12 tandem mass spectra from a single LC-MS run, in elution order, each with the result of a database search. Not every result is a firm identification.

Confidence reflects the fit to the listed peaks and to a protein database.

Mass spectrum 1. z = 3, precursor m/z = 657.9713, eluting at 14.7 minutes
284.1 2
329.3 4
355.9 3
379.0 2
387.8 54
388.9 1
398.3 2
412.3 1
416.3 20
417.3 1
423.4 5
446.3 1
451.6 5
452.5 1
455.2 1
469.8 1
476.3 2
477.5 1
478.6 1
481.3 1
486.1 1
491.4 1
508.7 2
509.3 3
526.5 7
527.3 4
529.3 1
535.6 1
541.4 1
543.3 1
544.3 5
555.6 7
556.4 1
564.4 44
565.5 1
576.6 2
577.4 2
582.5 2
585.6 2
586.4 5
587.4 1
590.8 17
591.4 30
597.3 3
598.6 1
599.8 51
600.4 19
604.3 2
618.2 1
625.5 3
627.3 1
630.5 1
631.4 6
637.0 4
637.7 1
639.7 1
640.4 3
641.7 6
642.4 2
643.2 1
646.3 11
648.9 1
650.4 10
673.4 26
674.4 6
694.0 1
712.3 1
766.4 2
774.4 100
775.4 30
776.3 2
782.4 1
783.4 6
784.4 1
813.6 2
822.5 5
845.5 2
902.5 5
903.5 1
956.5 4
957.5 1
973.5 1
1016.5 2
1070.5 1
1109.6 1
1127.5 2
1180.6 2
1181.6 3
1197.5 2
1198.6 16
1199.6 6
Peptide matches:
#1 (+229.16)-GEP(+15.99)GSPGENGAP(+15.99)GQM(+15.99)GPR (70%)
Observed mass: 1970.892 Da
Fragment assignments: [(329.3, "y3"), (476.3, "y4"), (774.4, "y7"), (387.8, "y7^2"), (845.5, "y8"), (423.4, "y8^2"), (902.5, "y9"), (650.4, "y13^2"), (416.3, "b2"), (586.4, "b4"), (673.4, "b5"), (956.5, "b8"), (564.4, "b10^2"), (1198.6, "b11"), (599.8, "b11^2"), (822.5, "b15^2"), (398.3, "b2-H2O"), (1181.6, "b11-NH3"), (590.8, "b11-H2O^2"), (417.3, "b2 isotope"), (587.4, "b4 isotope"), (674.4, "b5 isotope"), (775.4, "y7 isotope"), (903.5, "y9 isotope"), (957.5, "b8 isotope"), (1199.6, "b11 isotope")]

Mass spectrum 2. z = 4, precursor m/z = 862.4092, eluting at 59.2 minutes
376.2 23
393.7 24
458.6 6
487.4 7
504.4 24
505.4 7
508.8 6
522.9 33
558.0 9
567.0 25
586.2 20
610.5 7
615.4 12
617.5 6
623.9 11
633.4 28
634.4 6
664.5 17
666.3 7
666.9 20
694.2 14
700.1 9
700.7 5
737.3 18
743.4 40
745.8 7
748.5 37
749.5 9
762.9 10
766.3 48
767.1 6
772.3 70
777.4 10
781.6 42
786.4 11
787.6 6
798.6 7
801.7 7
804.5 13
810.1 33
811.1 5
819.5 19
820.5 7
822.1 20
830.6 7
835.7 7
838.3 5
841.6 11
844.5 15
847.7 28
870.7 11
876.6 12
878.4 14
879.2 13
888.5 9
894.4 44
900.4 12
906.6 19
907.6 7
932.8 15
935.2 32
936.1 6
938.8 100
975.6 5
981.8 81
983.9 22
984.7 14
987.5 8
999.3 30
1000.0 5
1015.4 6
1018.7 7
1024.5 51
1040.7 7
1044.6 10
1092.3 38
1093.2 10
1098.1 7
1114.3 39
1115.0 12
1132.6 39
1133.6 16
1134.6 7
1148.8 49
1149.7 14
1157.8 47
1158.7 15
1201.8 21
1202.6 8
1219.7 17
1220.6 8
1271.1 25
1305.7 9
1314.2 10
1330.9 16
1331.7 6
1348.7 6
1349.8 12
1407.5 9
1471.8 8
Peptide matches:
#1 (+229.16)-RGGGGGDEEPGEYQHIQTESPESADEQK(+229.16) as its M+1 isotope (98%)
Modifications: a TMT 6/10/11-plex tag on the N-terminus and a TMT 6/10/11-plex tag on K28
Explained intensity: 60%
Taxon: Mus musculus
Observed mass: 3445.608 Da (M+1 peak)
Order taken from the database: R1-D7, P10-E12, P21-E22
Fragment assignments: [(376.2, "y1"), (504.4, "y2"), (633.4, "y3"), (748.5, "y4"), (819.5, "y5"), (906.6, "y6"), (1132.6, "y8"), (567.0, "y8^2"), (1219.7, "y9"), (610.5, "y9^2"), (1348.7, "y10"), (1201.8, "y19^2"), (1330.9, "y21^2"), (786.4, "b7"), (393.7, "b7^2"), (1044.6, "b9"), (522.9, "b9^2"), (664.5, "b12^2"), (745.8, "b13^2"), (810.1, "b14^2"), (878.4, "b15^2"), (935.2, "b16^2"), (999.3, "b17^2"), (1114.3, "b19^2"), (743.4, "b19^3"), (1157.8, "b20^2"), (772.3, "b20^3"), (847.7, "b22^3"), (1314.2, "b23^2"), (1349.8, "b24^2"), (900.4, "b24^3"), (938.8, "b25^3"), (1471.8, "b26^2"), (981.8, "b26^3"), (1024.5, "b27^3"), (487.4, "y2-NH3"), (615.4, "y3-H2O"), (888.5, "y6-H2O"), (1040.7, "b18-H2O^2"), (505.4, "y2 isotope"), (634.4, "y3 isotope"), (749.5, "y4 isotope"), (787.6, "b7 isotope"), (820.5, "y5 isotope"), (907.6, "y6 isotope"), (1133.6, "y8 isotope"), (1220.6, "y9 isotope")]

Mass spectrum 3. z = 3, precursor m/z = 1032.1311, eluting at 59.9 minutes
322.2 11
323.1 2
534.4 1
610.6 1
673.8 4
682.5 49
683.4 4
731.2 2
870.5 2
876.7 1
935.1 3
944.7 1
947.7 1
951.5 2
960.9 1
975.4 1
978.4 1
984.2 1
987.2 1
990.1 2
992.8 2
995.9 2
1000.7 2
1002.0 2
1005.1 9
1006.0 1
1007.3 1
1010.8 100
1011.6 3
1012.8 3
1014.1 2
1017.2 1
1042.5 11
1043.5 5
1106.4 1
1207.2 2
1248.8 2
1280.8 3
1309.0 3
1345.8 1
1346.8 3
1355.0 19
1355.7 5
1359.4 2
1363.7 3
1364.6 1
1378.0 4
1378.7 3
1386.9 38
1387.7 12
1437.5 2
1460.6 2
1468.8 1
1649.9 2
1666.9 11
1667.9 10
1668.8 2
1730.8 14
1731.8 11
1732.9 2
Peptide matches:
#1 (+229.16)-M(+15.99)TGFNSGGNNTTTSN(+0.98)GSPSSNSGRPDFR as its M+1 isotope (35%)
Observed mass: 3093.371 Da (M+1 peak)
Fragment assignments: [(322.2, "y2"), (1363.7, "y13"), (1666.9, "y16"), (935.1, "y18^2"), (1309.0, "y26^2"), (1730.8, "b15"), (1386.9, "b26^2"), (682.5, "b4 or y13^2"), (1364.6, "y13 isotope"), (1667.9, "y16 isotope"), (1731.8, "b15 isotope")]

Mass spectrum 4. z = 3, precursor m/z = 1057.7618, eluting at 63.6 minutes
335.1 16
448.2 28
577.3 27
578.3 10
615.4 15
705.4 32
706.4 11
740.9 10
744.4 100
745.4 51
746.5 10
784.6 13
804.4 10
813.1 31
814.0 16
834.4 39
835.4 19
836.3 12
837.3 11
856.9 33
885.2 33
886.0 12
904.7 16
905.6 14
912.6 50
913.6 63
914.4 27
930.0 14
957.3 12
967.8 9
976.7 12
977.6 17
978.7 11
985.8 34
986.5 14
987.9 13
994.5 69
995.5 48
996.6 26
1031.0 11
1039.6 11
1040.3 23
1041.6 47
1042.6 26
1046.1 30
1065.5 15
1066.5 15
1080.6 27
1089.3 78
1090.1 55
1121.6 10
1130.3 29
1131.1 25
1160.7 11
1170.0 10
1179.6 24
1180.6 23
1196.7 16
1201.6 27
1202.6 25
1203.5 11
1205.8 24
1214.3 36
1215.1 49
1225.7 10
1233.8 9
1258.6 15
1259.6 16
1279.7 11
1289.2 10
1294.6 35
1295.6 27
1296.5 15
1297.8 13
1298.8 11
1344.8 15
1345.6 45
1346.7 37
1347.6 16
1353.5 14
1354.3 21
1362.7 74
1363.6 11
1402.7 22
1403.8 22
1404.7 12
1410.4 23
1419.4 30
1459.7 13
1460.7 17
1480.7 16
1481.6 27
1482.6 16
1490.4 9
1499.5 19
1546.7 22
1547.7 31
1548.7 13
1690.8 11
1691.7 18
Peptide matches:
#1 (+229.16)-AGPC(+57.02)EPAEC(+57.02)GSGGSGSGEDN(+0.98)AC(+57.02)EQELC(+57.02)R (50%)
#2 (+229.16)-AGPC(+57.02)EPAEC(+57.02)GSGGSGSGEDNAC(+57.02)EQELC(+57.02)R as its M+1 isotope (35%)
#3 (+229.16)-AGPC(+57.02)EPAEC(+57.02)GSGGSGSGEDNAC(+57.02)EQ(+0.98)ELC(+57.02)R (5%)
Taxon: Mus musculus
Observed mass: 3170.264 Da
Fragment assignments (best match): [(335.1, "y2"), (448.2, "y3"), (577.3, "y4"), (705.4, "y5"), (834.4, "y6"), (994.5, "y7"), (1065.5, "y8"), (1481.6, "y12"), (813.1, "y14^2"), (856.9, "y15^2"), (885.2, "y16^2"), (913.6, "y17^2"), (985.8, "y19^2"), (1214.3, "y23^2"), (615.4, "b4"), (744.4, "b5"), (912.6, "b7"), (1041.6, "b8"), (1201.6, "b9"), (1258.6, "b10"), (1345.6, "b11"), (1402.7, "b12"), (1459.7, "b13"), (1546.7, "b14"), (1690.8, "b16"), (1089.3, "b21^2"), (1362.7, "b25^2"), (1419.4, "b26^2"), (930.0, "b18-H2O^2"), (1080.6, "b21-H2O^2"), (1160.7, "b22-H2O^2"), (1289.2, "b24-H2O^2"), (578.3, "y4 isotope"), (706.4, "y5 isotope"), (745.4, "b5 isotope"), (835.4, "y6 isotope"), (995.5, "y7 isotope"), (1042.6, "b8 isotope"), (1202.6, "b9 isotope"), (1346.7, "b11 isotope"), (1403.8, "b12 isotope"), (1482.6, "y12 isotope")]

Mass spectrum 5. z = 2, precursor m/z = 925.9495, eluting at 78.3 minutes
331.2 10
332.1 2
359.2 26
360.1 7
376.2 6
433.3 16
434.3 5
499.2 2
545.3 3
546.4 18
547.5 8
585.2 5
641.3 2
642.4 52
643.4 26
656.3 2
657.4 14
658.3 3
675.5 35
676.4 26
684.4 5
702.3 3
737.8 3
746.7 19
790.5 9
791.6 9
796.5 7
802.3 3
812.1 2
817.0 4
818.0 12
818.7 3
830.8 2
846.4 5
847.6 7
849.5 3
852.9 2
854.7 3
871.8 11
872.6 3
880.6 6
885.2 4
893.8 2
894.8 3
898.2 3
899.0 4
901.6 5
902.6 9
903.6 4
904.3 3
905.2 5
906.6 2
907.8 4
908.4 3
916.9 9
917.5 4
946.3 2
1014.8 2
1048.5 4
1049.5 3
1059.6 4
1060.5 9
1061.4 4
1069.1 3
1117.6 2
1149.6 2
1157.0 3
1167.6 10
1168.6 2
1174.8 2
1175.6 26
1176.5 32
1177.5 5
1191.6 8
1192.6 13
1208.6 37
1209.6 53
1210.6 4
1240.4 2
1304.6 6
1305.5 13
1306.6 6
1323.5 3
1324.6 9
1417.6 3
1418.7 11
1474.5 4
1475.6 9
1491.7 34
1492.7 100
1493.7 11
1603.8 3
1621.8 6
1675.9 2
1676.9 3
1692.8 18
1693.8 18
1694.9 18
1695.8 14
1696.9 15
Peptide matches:
#1 (+229.16)-EPADC(+57.02)EEDELGK(+229.16) as its M+1 isotope (99%)
Modifications: a TMT 6/10/11-plex tag on the N-terminus, carbamidomethylation on C5 and a TMT 6/10/11-plex tag on K12
Explained intensity: 39%
Taxon: Mus musculus
Observed mass: 1849.884 Da (M+1 peak)
Order taken from the database: P2-D4
Fragment assignments: [(376.2, "y1"), (433.3, "y2"), (546.4, "y3"), (675.5, "y4"), (790.5, "y5"), (1048.5, "y7"), (1208.6, "y8"), (1491.7, "y11"), (359.2, "b1"), (642.4, "b4"), (802.3, "b5"), (1060.5, "b7"), (1175.6, "b8"), (1304.6, "b9"), (1417.6, "b10"), (657.4, "y4-H2O"), (901.6, "y6-H2O"), (1191.6, "y8-NH3"), (1305.5, "y9-H2O"), (331.2, "a1"), (360.1, "b1 isotope"), (434.3, "y2 isotope"), (547.5, "y3 isotope"), (643.4, "b4 isotope"), (658.3, "y4-H2O isotope"), (1049.5, "y7 isotope"), (1061.4, "b7 isotope")]

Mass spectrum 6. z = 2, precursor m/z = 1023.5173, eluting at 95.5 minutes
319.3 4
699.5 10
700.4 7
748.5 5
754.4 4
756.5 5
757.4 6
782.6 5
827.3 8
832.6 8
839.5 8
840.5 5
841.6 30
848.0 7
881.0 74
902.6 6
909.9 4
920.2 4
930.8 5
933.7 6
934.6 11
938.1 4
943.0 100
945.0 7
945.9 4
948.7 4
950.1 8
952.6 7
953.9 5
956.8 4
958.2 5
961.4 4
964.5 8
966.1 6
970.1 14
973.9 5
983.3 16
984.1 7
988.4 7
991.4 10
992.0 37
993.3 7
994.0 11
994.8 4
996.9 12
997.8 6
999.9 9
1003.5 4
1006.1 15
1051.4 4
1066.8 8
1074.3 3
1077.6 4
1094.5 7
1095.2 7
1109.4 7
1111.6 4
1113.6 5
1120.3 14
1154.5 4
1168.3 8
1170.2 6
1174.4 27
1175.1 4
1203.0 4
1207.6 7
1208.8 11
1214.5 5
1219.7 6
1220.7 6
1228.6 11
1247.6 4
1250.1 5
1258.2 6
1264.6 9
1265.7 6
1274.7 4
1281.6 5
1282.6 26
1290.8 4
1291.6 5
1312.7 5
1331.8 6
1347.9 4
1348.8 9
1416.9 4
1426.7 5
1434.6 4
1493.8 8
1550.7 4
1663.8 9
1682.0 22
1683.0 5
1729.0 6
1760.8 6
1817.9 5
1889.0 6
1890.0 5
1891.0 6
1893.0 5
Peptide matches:
#1 (+229.16)-GPP(+15.99)GPMGP(+15.99)PGLAGPPGESGR (20%)
#2 (+229.16)-GPPGPM(+15.99)GP(+15.99)PGLAGPPGESGR (10%)
Observed mass: 2045.020 Da
Fragment assignments (best match): [(319.3, "y3"), (699.5, "y7"), (756.5, "y8"), (827.3, "y9"), (1094.5, "y12"), (1207.6, "y13"), (1264.6, "y14"), (782.6, "b6"), (839.5, "b7"), (952.6, "b8"), (1219.7, "b11"), (1290.8, "b12"), (1347.9, "b13"), (1077.6, "y12-NH3"), (1247.6, "y14-NH3"), (934.6, "b8-H2O"), (1426.7, "b14-H2O"), (754.4, "a6"), (840.5, "b7 isotope"), (1265.7, "y14 isotope")]

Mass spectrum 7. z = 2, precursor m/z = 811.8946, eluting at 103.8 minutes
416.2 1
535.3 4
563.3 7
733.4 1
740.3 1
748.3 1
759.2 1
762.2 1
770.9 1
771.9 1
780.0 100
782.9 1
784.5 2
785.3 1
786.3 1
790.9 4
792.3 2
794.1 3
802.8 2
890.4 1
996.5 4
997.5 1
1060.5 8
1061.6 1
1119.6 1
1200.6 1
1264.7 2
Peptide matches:
#1 (+229.16)-EGFP(+15.99)GPP(+15.99)GFM(+15.99)GPR (25%)
#2 (+229.16)-EGFP(+15.99)GP(+15.99)P(+15.99)GFMGPR (5%)
Observed mass: 1621.775 Da
Fragment assignments (best match): [(1060.5, "y10"), (563.3, "b3"), (535.3, "a3"), (1061.6, "y10 isotope")]

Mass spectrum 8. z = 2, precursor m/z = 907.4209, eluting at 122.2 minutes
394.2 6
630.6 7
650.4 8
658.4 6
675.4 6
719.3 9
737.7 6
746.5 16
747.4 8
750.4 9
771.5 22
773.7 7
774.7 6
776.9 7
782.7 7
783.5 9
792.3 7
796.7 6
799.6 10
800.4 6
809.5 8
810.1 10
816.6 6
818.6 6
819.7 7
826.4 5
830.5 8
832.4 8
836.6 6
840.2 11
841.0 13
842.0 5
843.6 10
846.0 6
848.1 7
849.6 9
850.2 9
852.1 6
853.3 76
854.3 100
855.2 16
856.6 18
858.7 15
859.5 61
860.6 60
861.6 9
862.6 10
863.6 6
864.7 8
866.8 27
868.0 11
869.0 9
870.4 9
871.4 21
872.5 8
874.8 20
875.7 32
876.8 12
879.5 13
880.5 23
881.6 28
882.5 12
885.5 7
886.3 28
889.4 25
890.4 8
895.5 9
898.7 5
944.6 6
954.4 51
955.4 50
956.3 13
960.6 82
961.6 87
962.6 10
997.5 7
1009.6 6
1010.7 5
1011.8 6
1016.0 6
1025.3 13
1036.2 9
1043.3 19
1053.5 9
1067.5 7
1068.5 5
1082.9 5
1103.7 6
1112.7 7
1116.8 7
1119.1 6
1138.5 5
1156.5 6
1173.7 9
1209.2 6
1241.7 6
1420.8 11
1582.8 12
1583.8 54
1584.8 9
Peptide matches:
#1 (+229.16)-M(+15.99)VQAALTPDSC(+57.02)YPD as its M+1 isotope (98%)
Modifications: a TMT 6/10/11-plex tag on the N-terminus, oxidation on M1 and carbamidomethylation on C11
Explained intensity: 23%
Taxon: Mus musculus
Observed mass: 1812.827 Da (M+1 peak)
Order taken from the database: M1-A4, P8-C11, P13-D14
Fragment assignments: [(394.2, "y3"), (853.3, "y7"), (954.4, "y8"), (1067.5, "y9"), (1138.5, "y10"), (675.4, "b4"), (746.5, "b5"), (859.5, "b6"), (960.6, "b7"), (1582.8, "b12"), (658.4, "b4-NH3"), (1241.7, "b10-H2O"), (747.4, "b5 isotope"), (1068.5, "y9 isotope")]

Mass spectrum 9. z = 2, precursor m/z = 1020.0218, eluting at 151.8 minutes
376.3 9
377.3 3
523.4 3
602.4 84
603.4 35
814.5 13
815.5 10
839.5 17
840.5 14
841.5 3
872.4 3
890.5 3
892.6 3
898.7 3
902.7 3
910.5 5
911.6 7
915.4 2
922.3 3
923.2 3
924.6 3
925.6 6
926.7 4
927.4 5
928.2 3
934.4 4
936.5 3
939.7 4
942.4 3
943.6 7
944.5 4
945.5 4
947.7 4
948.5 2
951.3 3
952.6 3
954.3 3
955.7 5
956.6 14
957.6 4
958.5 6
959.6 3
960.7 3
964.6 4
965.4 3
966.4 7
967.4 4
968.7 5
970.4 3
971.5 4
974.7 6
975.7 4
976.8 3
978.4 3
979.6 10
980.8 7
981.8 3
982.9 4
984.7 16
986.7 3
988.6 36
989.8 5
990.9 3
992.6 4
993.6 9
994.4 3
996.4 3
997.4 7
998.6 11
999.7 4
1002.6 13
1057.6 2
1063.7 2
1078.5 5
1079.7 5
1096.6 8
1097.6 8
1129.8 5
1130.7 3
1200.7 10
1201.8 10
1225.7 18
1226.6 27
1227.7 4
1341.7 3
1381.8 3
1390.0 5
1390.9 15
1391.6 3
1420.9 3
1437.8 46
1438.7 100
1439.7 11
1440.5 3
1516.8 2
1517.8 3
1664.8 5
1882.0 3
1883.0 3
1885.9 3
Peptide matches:
#1 (+229.16)-YLW(+31.99)DASVEPDPEK(+229.16) (85%)
Modifications: a TMT 6/10/11-plex tag on the N-terminus, dioxidation on W3 and a TMT 6/10/11-plex tag on K13
Explained intensity: 36%
Taxon: Mus musculus
Observed mass: 2038.029 Da
Order taken from the database: Y1-D4, S6-V7, P9-D10, P11-E12
Fragment assignments: [(376.3, "y1"), (602.4, "y3"), (814.5, "y5"), (943.6, "y6"), (1129.8, "y8"), (1200.7, "y9"), (839.5, "b4"), (910.5, "b5"), (1096.6, "b7"), (1225.7, "b8"), (1437.8, "b10"), (925.6, "y6-H2O"), (892.6, "b5-H2O"), (979.6, "b6-H2O"), (377.3, "y1 isotope"), (603.4, "y3 isotope"), (926.7, "y6-H2O isotope"), (944.5, "y6 isotope"), (980.8, "b6-H2O isotope"), (1130.7, "y8 isotope")]

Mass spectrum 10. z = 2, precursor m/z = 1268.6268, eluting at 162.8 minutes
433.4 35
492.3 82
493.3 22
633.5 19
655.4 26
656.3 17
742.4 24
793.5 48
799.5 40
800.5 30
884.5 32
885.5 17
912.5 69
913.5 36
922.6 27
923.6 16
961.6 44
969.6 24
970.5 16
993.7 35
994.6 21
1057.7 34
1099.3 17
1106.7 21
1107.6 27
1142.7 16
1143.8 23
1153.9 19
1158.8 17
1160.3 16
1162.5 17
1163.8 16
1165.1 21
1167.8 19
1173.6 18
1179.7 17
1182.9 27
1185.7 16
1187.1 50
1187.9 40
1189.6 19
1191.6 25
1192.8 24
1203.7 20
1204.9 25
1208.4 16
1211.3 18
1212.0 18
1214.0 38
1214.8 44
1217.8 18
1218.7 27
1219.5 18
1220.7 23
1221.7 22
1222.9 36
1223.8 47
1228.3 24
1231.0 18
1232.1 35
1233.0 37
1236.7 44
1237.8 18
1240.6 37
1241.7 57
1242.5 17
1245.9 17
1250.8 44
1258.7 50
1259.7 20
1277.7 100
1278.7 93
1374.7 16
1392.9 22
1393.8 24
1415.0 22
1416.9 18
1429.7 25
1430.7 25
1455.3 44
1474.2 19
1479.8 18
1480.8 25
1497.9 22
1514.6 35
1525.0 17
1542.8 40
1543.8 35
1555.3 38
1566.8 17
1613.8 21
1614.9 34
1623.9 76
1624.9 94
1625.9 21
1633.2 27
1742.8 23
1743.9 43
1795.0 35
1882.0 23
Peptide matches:
#1 (+229.16)-FDYSGIGSSDGNLAEC(+57.02)TVGK(+229.16) as its M+1 isotope (99%)
Modifications: a TMT 6/10/11-plex tag on the N-terminus, carbamidomethylation on C16 and a TMT 6/10/11-plex tag on K20
Explained intensity: 43%
Taxon: Mus musculus
Observed mass: 2535.239 Da (M+1 peak)
Order taken from the database: F1-D2, T17-V18, G19-K20
Fragment assignments: [(433.4, "y2"), (633.5, "y4"), (793.5, "y5"), (922.6, "y6"), (993.7, "y7"), (1106.7, "y8"), (1220.7, "y9"), (1277.7, "y10"), (1392.9, "y11"), (1479.8, "y12"), (1566.8, "y13"), (1623.9, "y14"), (492.3, "b2"), (655.4, "b3"), (742.4, "b4"), (799.5, "b5"), (912.5, "b6"), (969.6, "b7"), (1258.7, "b10"), (1429.7, "b12"), (1542.8, "b13"), (1613.8, "b14"), (1742.8, "b15"), (884.5, "a6"), (493.3, "b2 isotope"), (913.5, "b6 isotope"), (923.6, "y6 isotope"), (970.5, "b7 isotope"), (994.6, "y7 isotope"), (1221.7, "y9 isotope"), (1259.7, "b10 isotope"), (1278.7, "y10 isotope"), (1430.7, "b12 isotope"), (1543.8, "b13 isotope"), (1624.9, "y14 isotope")]

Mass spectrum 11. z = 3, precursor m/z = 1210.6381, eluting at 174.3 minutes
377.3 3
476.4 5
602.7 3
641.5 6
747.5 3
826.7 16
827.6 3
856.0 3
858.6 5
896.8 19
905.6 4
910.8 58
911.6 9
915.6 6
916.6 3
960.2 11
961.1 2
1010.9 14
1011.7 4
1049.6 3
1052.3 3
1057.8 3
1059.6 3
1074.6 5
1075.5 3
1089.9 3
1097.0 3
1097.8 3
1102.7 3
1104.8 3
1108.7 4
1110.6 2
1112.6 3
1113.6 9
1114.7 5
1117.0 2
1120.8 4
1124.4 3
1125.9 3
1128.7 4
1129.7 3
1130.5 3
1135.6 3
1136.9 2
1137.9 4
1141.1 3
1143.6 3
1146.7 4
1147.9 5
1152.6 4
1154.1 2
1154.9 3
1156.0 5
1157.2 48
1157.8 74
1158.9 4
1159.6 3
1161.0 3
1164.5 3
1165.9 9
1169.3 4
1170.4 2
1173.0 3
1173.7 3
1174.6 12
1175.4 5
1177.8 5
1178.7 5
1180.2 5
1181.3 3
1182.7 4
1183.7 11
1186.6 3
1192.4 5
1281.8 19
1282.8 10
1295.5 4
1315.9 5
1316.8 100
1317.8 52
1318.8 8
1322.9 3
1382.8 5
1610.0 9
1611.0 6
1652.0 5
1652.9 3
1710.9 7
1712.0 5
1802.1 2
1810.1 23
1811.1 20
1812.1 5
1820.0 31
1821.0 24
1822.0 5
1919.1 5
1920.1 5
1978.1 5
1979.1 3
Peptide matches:
#1 (+229.16)-VSSQQVSEELPPVTVPAPATTPAPTPAP(+15.99)ASMAVR as its M+1 isotope (45%)
#2 (+229.16)-VSSQQVSEELPPVTVPAPATTPAPTPAPASM(+15.99)AVR as its M+1 isotope (30%)
#3 (+229.16)-VSSQQVSEELPPVTVPAPATTPAPTP(+15.99)APASMAVR as its M+1 isotope (10%)
Observed mass: 3628.892 Da (M+1 peak)
Fragment assignments (best match): [(476.4, "y4"), (747.5, "y7"), (915.6, "y9"), (1113.6, "y11"), (1281.8, "y13"), (1382.8, "y14"), (1652.0, "y17"), (826.7, "y17^2"), (1820.0, "y19"), (910.8, "y19^2"), (1919.1, "y20"), (960.2, "y20^2"), (1010.9, "y21^2"), (1108.7, "y23^2"), (1157.2, "y24^2"), (858.6, "b6"), (1074.6, "b8"), (1316.8, "b10"), (1610.0, "b13"), (1710.9, "b14"), (1810.1, "b15"), (1978.1, "b17"), (1174.6, "b21^2"), (1165.9, "b21-H2O^2"), (916.6, "y9 isotope"), (1075.5, "b8 isotope"), (1114.7, "y11 isotope"), (1282.8, "y13 isotope"), (1317.8, "b10 isotope"), (1611.0, "b13 isotope"), (1652.9, "y17 isotope"), (1712.0, "b14 isotope"), (1811.1, "b15 isotope"), (1821.0, "y19 isotope"), (1920.1, "y20 isotope"), (1979.1, "b17 isotope")]

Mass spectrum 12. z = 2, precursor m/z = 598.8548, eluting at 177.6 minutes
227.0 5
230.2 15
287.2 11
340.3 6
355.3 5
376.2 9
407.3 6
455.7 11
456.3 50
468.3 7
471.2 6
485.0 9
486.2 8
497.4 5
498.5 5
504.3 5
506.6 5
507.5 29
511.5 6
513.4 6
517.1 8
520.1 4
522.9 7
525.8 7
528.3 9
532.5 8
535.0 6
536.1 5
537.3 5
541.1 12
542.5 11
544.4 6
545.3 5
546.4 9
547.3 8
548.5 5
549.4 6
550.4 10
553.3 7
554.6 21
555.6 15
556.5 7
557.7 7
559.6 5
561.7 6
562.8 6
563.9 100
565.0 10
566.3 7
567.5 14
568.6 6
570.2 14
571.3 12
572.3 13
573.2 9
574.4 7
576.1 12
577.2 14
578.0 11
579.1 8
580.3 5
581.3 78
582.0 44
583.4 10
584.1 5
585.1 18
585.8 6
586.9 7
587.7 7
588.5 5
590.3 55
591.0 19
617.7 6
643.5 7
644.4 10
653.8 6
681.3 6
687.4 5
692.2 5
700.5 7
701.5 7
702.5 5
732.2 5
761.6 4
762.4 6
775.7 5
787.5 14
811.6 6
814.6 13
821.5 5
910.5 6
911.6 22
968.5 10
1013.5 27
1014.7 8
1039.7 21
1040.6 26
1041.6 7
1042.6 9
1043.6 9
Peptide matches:
#1 (+229.16)-GPP(+15.99)GPP(+15.99)GK(+229.16) (40%)
Observed mass: 1195.695 Da
Fragment assignments: [(376.2, "y1"), (546.4, "y3"), (643.5, "y4"), (700.5, "y5"), (910.5, "y7"), (287.2, "b1"), (497.4, "b3"), (821.5, "b7"), (528.3, "y3-H2O"), (590.3, "precursor-H2O^2")]

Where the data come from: Derived from Mus musculus. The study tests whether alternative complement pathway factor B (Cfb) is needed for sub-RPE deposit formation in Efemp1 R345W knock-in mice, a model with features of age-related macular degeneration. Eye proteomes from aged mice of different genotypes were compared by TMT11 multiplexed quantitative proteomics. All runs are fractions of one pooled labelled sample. The peptides result from digestion with trypsin. Measured on Orbitrap Fusion Lumos (CID). MS2 resolution: low (0.5 m/z tolerance).